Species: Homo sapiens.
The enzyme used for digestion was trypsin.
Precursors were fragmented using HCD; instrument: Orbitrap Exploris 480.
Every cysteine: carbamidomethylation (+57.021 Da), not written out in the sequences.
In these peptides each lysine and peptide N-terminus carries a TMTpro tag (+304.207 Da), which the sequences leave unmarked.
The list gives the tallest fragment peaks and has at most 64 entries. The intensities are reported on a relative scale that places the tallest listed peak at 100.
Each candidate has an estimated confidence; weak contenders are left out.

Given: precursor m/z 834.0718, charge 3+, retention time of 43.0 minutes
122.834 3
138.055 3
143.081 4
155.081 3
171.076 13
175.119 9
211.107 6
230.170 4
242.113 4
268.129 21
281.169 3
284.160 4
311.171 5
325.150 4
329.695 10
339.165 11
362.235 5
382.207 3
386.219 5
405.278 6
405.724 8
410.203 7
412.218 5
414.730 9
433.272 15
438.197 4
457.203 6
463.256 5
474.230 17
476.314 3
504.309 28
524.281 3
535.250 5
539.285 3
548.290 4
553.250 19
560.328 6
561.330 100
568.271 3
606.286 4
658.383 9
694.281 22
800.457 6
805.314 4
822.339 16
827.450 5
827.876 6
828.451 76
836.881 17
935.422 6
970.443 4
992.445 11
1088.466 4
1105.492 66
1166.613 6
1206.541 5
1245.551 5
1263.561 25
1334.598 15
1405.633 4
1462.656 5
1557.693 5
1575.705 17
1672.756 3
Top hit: no reliable match
Measured neutral mass: 2499.194 Da